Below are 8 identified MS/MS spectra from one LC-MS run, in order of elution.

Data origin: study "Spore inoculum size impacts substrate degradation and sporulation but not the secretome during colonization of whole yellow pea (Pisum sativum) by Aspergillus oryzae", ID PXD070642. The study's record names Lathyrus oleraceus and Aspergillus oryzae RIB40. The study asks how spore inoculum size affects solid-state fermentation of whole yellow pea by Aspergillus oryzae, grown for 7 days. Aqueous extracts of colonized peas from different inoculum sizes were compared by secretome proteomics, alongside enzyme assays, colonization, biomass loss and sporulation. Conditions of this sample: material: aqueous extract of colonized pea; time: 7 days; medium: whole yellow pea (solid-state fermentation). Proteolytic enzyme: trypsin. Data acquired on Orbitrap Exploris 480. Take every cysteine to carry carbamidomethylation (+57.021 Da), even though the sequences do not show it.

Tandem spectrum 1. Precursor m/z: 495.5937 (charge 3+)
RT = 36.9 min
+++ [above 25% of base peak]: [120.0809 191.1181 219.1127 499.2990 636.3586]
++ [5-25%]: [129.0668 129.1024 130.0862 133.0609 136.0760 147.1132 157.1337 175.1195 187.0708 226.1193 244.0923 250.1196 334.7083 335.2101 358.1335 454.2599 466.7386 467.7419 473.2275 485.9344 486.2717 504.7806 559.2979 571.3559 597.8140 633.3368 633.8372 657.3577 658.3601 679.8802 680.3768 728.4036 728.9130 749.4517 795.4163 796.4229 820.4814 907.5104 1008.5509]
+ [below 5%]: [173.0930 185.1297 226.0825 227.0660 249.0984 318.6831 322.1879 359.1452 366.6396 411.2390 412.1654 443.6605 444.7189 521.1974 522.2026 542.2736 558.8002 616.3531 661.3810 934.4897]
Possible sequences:
1. FAAGETSAIHPNIR via the M+1 peak (0.99)
Molecular formula: C65H102N20O20; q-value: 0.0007; Protein: Aminopeptidase (AO090023000645, Q2UGZ9)
Peak annotations: y1 at 175.12, y4 at 499.30, y5 at 636.36, y5(2+) at 318.68, y6 at 749.45, y7 at 820.48, y8 at 907.51, y8(2+) at 454.26, y9 at 1008.55, y9(2+) at 504.78, y11(2+) at 597.81, y12(2+) at 633.34, b2 at 219.11, a2 at 191.12, int(AG) at 129.07, int(AI-CO) at 157.13, int(AI) at 185.13, int(GE) at 187.07, int(AIH) at 322.19, Imm-F at 120.08, y12(2+) iso1 at 633.84

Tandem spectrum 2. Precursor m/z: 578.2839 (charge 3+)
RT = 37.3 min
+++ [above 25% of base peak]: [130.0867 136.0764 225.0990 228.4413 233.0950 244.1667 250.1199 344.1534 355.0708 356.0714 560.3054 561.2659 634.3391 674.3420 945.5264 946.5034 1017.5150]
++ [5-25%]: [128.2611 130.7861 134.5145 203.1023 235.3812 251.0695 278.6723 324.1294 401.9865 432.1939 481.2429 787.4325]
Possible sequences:
1. NYADHITELNNTTPK via the M+2 peak (0.90)
Molecular formula: C74H115N21O27; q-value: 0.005; Protein: DNA, SC005 (AO090005001464, Q2UPY0)
Peak annotations: y2 at 244.17, y5 at 560.31, y6 at 674.34, y7 at 787.43, y9 at 1017.52, y11(2+) at 634.34, y1-NH3 at 130.09, a2 at 250.12, int(TT) at 203.10, int(ADH) at 324.13, int(HITE) at 481.24, Imm-Y at 136.08

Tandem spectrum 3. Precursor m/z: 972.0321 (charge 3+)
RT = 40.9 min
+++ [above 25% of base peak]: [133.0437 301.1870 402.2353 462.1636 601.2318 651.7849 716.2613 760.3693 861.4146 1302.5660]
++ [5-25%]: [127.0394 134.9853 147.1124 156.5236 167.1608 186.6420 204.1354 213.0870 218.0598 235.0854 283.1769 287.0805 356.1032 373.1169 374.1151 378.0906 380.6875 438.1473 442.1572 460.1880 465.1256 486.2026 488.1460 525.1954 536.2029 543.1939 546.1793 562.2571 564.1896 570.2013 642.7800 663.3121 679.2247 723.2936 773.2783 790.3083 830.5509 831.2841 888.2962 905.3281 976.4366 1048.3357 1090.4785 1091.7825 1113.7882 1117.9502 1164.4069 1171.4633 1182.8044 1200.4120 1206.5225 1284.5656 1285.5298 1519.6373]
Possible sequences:
1. GCCSVDPCDLDDGCPDNDTPTCTPGK via the M+1 peak (0.99)
Molecular formula: C111H173N33O49S5; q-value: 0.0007; Protein: DNA, SC009 (AO090009000144, Q2UUW6)
Peak annotations: y1 at 147.11, y2 at 204.14, y3 at 301.19, y4 at 402.24, y5 at 562.26, y6 at 663.31, y7 at 760.37, y7(2+) at 380.69, y8 at 861.41, y9 at 976.44, y10 at 1090.48, y12 at 1302.57, y12(2+) at 651.78, y14 at 1519.64, y20(2+) at 1117.95, b2 at 218.06, b3 at 378.09, b4 at 465.13, b5 at 564.19, b6 at 679.22, b10 at 1164.41, y3-H2O at 283.18, y12-H2O at 1284.57, y12-NH3 at 1285.53, y12-H2O(2+) at 642.78, y13-NH3(2+) at 723.29, b5-H2O at 546.18, int(DP) at 213.09, int(DPC) at 373.12, int(PDND) at 442.16, int(TPTC) at 460.19, int(CSVD) at 462.16, int(PCDL) at 486.20, int(DPCD) at 488.15, int(PCDLD) at 601.23, int(PCDLDD) at 716.26, Imm-C(cam) at 133.04

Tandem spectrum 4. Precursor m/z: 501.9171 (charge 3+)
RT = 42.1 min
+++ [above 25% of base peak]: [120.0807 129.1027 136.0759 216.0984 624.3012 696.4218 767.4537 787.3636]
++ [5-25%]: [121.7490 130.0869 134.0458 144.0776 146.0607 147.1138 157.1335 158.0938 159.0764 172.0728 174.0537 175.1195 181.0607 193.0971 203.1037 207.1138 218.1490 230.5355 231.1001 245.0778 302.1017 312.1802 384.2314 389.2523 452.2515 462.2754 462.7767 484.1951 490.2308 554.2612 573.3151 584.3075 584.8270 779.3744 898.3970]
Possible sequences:
1. NGYDEGVAGHITLR via the M+2 peak (0.90)
2. N[Deamidated]GYDEGVAGHITLR via the M+1 peak (0.05)
Molecular formula: C64H100N20O22; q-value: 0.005; Protein: DNA, SC009 (AO090009000063, Q2UV35)
Peak annotations, assuming the first: y1 at 175.12, y3 at 389.25, y6 at 696.42, y7 at 767.45, y7(2+) at 384.23, y9(2+) at 462.28, y11(2+) at 584.31, b2 at 172.07, y1-NH3 at 158.09, a2 at 144.08, int(DEG) at 302.10, Imm-Y at 136.08, y9(2+) iso1 at 462.78

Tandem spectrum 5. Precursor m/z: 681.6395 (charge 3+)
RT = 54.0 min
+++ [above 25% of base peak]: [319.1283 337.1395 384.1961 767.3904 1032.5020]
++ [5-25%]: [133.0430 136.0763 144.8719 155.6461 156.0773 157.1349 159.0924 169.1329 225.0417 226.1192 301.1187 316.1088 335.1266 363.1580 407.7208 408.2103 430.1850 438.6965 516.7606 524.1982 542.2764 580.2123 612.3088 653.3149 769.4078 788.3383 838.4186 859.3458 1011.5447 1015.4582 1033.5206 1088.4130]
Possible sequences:
1. ALGEECQACSVAPQILCH (0.90)
Molecular formula: C83H135N25O29S3; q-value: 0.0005; Protein: glucan 1,4-alpha-glucosidase (AO090003000321, Q2ULP9); Peptide ends: one end was not made by the enzyme
Peak annotations: y1 at 156.08, y2 at 316.11, y4 at 542.28, y6 at 767.39, y6(2+) at 384.20, y7 at 838.42, b7 at 788.34, b8 at 859.35, y5-NH3 at 653.31, b10-H2O at 1088.41, a2 at 157.13, Imm-C(cam) at 133.04

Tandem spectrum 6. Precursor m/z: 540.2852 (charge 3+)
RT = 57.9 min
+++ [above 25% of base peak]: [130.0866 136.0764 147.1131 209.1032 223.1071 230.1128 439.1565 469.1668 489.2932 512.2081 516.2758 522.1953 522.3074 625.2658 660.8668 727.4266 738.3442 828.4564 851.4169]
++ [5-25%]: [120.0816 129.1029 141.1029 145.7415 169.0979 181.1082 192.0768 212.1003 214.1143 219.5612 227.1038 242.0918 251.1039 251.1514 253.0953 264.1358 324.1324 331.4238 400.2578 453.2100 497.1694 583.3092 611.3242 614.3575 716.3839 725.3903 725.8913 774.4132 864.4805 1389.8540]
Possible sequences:
1. APEVEDLHLDVPGVK via the M+1 peak (0.99)
Molecular formula: C72H116N18O24; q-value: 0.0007; Protein: Glutathione reductase (AO090005001092, Q2UQV0)
Peak annotations: y1 at 147.11, y4 at 400.26, y6 at 614.36, y7 at 727.43, y8 at 864.48, y9(2+) at 489.29, y11(2+) at 611.32, y12(2+) at 660.87, y13(2+) at 725.39, y14(3+) at 516.28, b2 at 169.10, y1-H2O at 129.10, y1-NH3 at 130.09, y13-H2O(2+) at 716.38, a2 at 141.10, y13(2+) iso1 at 725.89

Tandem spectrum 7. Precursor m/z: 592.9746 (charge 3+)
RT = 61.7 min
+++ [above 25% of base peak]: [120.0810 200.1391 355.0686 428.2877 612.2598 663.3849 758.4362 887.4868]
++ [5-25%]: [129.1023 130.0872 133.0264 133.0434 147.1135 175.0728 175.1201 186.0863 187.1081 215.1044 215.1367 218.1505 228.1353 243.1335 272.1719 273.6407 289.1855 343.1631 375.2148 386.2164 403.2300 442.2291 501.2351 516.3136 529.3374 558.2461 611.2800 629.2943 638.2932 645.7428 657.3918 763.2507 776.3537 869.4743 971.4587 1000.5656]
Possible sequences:
1. QSDLNAFIETQTPIAK via the M+1 peak (0.99)
Molecular formula: C78H126N20O27; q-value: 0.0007; Protein: glucan 1,4-alpha-glucosidase (AO090003000321, Q2ULP9)
Peak annotations: y1 at 147.11, y2 at 218.15, y4 at 428.29, y5 at 529.34, y6 at 657.39, y7 at 758.44, y8 at 887.49, y9 at 1000.57, b5 at 558.25, b6 at 629.29, b7 at 776.35, y1-H2O at 129.10, y1-NH3 at 130.09, y2-H2O at 200.14, y8-H2O at 869.47, b6-H2O at 611.28, b6-NH3 at 612.26, int(NA) at 186.09, int(LN) at 228.14, int(IE) at 243.13, int(DLN) at 343.16, Imm-F at 120.08

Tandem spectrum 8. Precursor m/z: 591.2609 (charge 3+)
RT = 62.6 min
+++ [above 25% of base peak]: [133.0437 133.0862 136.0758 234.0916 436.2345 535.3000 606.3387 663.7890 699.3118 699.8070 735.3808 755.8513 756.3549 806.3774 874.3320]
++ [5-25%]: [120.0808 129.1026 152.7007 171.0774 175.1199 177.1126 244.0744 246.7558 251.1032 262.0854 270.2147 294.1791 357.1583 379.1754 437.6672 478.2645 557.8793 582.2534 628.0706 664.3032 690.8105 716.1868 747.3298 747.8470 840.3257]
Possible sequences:
1. CTIAYNEYEAVFNR with a sodium ion in place of a proton (+21.982 Da); the site is not settled (0.90)
Protein: DNA, SC005 (AO090005000386, Q2USK9)
Peak annotations: y1 at 175.12, y3 at 436.23, y4 at 535.30, y5 at 606.34, y6 at 735.38, y9(2+) at 582.25, y10(2+) at 663.79, y11(2+) at 699.31, y12(2+) at 755.85, y13(2+) at 806.38, b2 at 262.09, b7 at 874.33, y12-NH3(2+) at 747.33, b2-H2O at 244.07, b3-H2O at 357.16, a1 at 133.04, a2 at 234.09, Imm-F at 120.08, Imm-Y at 136.08, y11(2+) iso1 at 699.81, y12(2+) iso1 at 756.35